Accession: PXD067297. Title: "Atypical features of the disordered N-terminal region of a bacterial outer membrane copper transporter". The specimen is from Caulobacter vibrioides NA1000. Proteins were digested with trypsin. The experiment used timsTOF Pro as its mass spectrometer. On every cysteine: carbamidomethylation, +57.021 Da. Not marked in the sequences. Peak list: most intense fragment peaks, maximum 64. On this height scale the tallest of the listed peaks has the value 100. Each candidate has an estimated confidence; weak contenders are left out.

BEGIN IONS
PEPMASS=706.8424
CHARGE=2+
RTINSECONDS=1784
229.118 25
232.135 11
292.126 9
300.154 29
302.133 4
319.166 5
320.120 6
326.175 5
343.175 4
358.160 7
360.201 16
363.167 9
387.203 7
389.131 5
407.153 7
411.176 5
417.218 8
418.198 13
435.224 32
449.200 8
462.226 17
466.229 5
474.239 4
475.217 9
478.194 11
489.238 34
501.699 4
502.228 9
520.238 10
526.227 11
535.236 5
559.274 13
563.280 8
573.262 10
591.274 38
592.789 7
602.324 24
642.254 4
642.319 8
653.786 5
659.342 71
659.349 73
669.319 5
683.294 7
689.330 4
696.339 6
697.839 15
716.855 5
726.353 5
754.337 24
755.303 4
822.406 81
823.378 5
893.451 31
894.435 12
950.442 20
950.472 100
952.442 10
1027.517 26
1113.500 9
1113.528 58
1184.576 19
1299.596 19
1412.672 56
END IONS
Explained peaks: y3 at 360.201 | y4 at 489.238 | y5 at 602.324 | y6 at 659.349 | y7 at 822.406 | y8 at 893.451 | y9 at 950.472 | y10 at 1113.528 | y11 at 1184.576 | y11^2+ at 592.789 | y12 at 1299.596 | b2 at 229.118 | b3 at 300.154 | b5 at 520.238 | b6 at 591.274 | b7 at 754.337 | y3-NH3 at 343.175 | y6-NH3 at 642.319 | b5-H2O at 502.228 | b6-H2O at 573.262 | a6 at 563.280 | prec-H2O^2+ at 697.839 | prec at 1412.672 | AYG internal at 292.126 | AYGA internal at 363.167 | DAYG internal at 407.153
Likeliest peptide: LDAYGAYGLEQGR [secure, 99%]
Mods: none
Formula: C62H93N17O21
Mass error: -2.1 ppm
Share of listed intensity explained: 65%
Species: Caulobacter vibrioides
Neutral mass: 1411.670 Da
Order not shown by the fragments: Q11-R13